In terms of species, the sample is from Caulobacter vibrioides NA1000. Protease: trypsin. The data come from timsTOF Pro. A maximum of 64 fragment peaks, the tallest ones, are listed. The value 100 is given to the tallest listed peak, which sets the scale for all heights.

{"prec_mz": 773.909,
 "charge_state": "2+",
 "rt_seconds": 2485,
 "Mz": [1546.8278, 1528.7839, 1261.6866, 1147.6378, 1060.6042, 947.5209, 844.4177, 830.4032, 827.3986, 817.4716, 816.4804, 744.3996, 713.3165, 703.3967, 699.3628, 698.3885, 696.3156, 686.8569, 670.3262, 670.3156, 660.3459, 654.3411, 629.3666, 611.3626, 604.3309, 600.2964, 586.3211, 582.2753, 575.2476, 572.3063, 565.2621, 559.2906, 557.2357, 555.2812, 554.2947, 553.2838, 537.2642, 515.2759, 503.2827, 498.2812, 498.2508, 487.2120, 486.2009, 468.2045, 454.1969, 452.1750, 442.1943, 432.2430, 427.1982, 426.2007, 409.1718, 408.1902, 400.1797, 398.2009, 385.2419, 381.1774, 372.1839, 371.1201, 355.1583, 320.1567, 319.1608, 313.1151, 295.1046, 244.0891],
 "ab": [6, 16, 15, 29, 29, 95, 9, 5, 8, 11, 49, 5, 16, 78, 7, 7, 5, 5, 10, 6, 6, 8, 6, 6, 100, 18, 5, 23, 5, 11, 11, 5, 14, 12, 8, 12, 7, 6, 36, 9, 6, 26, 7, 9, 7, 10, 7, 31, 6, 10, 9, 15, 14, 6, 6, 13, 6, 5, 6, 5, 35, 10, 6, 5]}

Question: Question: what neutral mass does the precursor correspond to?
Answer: By the relation M = (m/z − 1.00728) × 2, M is 1545.803 Da.

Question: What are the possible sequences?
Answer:
1) GVENSLMLVTALN(deam)GK | 95%

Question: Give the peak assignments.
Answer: y6 at 604.33 | y9 at 947.52 | y7 at 703.40 | y8 at 816.48 | y5 at 503.28 | y3 at 319.16 | y4 at 432.24 | y10 at 1060.60 | y11 at 1147.64 | b5 at 487.21 | b6 at 600.30 | y12 at 1261.69 | b4 at 400.18 | a6 at 572.31 | b8 at 844.42 | b8-NH3 at 827.40 | a4 at 372.18 | internal-LVTA at 385.24 | y6-H2O at 586.32 | y13-H2O^2+ at 686.86

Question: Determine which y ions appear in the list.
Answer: y3, y4, y5, y6, y7, y8, y9, y10, y11 and y12.

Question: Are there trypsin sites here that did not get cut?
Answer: Missed cleavages: none.

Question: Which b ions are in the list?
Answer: b4, b5, b6 and b8.

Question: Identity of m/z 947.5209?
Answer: m/z 947.5209 = y9; the last 9 residues (MLVTALNGK), charge 1+.